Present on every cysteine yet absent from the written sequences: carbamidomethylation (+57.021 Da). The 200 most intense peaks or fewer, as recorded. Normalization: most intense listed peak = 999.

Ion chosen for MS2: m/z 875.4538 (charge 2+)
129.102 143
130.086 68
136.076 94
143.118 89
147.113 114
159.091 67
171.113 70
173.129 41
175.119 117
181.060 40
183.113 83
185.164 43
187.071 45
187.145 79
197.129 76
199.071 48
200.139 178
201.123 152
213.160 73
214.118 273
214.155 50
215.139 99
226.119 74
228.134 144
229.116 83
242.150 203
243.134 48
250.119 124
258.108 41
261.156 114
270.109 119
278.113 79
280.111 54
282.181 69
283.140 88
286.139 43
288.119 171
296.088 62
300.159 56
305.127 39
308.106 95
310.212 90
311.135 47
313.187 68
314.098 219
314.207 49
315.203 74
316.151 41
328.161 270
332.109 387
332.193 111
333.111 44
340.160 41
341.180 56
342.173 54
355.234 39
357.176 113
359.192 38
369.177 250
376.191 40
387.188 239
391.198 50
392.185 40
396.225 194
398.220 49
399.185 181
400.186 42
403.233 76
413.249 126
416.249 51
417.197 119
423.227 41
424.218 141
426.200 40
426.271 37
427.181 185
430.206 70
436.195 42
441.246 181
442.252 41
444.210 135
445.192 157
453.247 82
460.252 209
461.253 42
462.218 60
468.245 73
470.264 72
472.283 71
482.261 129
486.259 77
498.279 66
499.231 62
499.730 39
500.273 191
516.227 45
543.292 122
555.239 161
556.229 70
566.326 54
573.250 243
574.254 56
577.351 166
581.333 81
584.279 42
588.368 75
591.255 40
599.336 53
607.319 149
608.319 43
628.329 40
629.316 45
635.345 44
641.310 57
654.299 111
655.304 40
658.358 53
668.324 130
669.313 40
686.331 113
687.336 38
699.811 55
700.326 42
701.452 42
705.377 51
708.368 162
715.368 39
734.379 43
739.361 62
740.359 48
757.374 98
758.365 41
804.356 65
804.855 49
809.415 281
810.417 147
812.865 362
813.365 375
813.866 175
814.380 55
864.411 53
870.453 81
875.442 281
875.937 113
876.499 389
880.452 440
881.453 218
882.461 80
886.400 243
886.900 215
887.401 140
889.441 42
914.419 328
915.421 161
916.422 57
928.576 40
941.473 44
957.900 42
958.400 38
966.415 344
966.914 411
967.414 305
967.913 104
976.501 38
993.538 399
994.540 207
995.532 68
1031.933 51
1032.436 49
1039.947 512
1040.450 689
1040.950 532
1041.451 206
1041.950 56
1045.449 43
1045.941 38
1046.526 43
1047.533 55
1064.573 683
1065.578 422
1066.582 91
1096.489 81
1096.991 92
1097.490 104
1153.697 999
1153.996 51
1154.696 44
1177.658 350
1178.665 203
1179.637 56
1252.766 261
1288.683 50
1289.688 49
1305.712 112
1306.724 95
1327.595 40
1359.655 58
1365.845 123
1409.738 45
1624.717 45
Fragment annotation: 147.113 is y1, 261.156 is y2, 332.193 is y3, 403.233 is y4, 460.252 is y5, 607.319 is y6, 708.368 is y7, 809.415 is y8, 880.452 is y9, 993.538 is y10, 1064.573 is y11, 1177.658 is y12, 1305.712 is y13, 332.109 is b3, 445.192 is b4, 573.250 is b5, 686.331 is b6, 757.374 is b7, 870.453 is b8, 129.102 is y1-H2O, 130.086 is y1-NH3, 976.501 is y10-NH3, 1288.683 is y13-NH3, 199.071 is b2-H2O, 314.098 is b3-H2O, 427.181 is b4-H2O, 555.239 is b5-H2O, 556.229 is b5-NH3, 668.324 is b6-H2O, 669.313 is b6-NH3, 739.361 is b7-H2O, 417.197 is a4, 313.187 is int. QIA, 316.151 is int. SDL, 355.234 is int. LQI, 357.176 is int. DLQ, 426.271 is int. LQIA, 444.210 is int. SDLQ, 470.264 is int. DLQI, 333.111 is b3 13C, 461.253 is y5 13C, 574.254 is b5 13C, 608.319 is y6 13C, 687.336 is b6 13C, 740.359 is b7-H2O 13C, 810.417 is y8 13C, 881.453 is y9 13C, 882.461 is y9 13C2, 994.540 is y10 13C, 1065.578 is y11 13C, 1066.582 is y11 13C2, 1178.665 is y12 13C, 1289.688 is y13-NH3 13C, 1306.724 is y13 13C
Possible sequences:
#1 ESDLQIALATTFGAANK, 0.99
Modified residues: none | Elemental formula: C76H124N20O27 | Mass error: -0.8 ppm | Share of listed intensity explained: 32% | Bonds covered: 14 of 16 | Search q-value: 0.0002 | Taxon: Psylliodes chrysocephalus

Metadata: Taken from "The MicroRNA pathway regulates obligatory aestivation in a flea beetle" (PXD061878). Sample species: Psylliodes chrysocephalus. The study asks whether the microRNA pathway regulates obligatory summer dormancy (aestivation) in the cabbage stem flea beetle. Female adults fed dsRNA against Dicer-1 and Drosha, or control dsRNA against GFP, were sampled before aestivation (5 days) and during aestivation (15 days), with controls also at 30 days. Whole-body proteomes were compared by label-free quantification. The sample: material: whole body, adult females (pool of 4). Proteolysis: trypsin. Setup: Q Exactive, HCD.